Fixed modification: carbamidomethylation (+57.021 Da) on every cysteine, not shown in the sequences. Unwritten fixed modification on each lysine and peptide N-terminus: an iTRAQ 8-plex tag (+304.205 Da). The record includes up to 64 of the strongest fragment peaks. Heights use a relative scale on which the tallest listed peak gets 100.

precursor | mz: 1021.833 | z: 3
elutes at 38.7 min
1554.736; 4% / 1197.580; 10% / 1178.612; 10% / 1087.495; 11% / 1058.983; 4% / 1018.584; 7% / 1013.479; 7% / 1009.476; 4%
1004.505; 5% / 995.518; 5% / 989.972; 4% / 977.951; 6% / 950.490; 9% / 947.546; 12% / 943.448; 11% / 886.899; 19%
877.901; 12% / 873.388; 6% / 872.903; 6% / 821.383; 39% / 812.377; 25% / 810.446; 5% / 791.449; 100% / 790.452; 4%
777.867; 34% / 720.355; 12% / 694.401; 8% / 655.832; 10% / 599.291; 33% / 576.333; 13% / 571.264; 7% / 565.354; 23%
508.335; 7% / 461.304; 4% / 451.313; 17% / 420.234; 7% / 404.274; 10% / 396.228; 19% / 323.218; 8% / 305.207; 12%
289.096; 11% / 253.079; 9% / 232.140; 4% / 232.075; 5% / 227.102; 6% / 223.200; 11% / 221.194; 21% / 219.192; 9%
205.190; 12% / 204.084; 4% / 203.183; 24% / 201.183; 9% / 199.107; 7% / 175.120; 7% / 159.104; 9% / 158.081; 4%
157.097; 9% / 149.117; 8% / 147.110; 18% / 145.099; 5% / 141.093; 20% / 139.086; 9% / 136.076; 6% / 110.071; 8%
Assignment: RDAYGQSDIEDSMICAGVPEGGK
Match probability: 99%
Elemental formula: C114[13C]14H207N35[15N]2O45S2 | Intensity explained: 63% | Bond coverage: 18 of 22 | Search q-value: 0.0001 | Observed mass: 3062.477 Da | Termini: one end was not made by the enzyme | Order taken from the database: R1-D2, A3-Y4, G5-Q6, S7-D8
Fragment matches:
451.313  y1
508.335  y2
565.354  y3
694.401  y4
791.449  y5
396.228  y5^2
947.546  y7
1018.584  y8
1178.612  y9
576.333  b2
810.446  b4
995.518  b6
1197.580  b8
599.291  b8^2
655.832  b9^2
720.355  b10^2
1554.736  b11
777.867  b11^2
821.383  b12^2
886.899  b13^2
943.448  b14^2
1058.983  b16^2
1087.495  b17^2
812.377  b12-H2O^2
877.901  b13-H2O^2
157.097  int(GV)
199.107  int(PE-CO)
227.102  int(PE)
232.075  int(CA)
289.096  int(CAG)
136.076  imm Y

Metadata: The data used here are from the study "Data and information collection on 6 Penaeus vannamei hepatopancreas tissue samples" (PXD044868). The sample comes from Penaeus vannamei. Sample conditions: material: hepatopancreas; treatment: white spot syndrome virus infection; time: 12 h post infection. The proteins had been digested by trypsin. Instrument for these spectra: Q Exactive HF.